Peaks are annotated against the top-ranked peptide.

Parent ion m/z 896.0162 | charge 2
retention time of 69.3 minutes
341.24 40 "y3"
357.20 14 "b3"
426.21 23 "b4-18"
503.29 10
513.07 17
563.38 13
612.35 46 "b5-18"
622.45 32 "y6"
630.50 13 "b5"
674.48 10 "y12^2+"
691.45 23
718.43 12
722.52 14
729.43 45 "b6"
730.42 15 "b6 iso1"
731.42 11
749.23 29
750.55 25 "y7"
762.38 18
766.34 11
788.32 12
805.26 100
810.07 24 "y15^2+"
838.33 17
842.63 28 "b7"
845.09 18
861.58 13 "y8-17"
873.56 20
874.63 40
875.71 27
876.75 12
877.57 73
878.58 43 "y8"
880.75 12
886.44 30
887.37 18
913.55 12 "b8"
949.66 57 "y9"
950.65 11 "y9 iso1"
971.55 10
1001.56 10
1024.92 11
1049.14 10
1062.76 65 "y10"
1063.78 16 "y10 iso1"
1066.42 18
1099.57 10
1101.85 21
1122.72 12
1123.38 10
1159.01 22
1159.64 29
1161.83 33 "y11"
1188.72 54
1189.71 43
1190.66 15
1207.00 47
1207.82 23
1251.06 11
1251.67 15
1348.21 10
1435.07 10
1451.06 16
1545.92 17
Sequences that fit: {"(carb)-ELASWVLAQKPIAPPK": "good, 90%"}
Molecular formula: C84H135N21O22
Calculated mass: 1790.0091 Da
Error: +4.9 ppm
Cleavages seen: 10 of 15
Protein match: Cytochrome C biogenesis protein CcsA (BAE27_13670, A0A1E7YJL6)
Protein positions: 74-89
Taxon: Acidithiobacillus caldus
Measured neutral mass: 1790.018 Da
Residues whose order the peaks leave open: L2-A3, P11-A13, P14-K16

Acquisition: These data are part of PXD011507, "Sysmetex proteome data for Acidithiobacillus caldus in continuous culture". The sample was obtained from Acidithiobacillus caldus. Conditions of this sample: strain: DSM 8584; genome: GCF_000175575.2; setting: axenic continuous culture, 38 °C; medium: Mackintosh basal salt medium with 5 mM potassium tetrathionate, pH 2.0. Proteolysis: trypsin. Instrument used: LTQ Orbitrap Elite. Fragmentation used: CID. Fragments were measured at unit resolution, so match them within 0.5 m/z.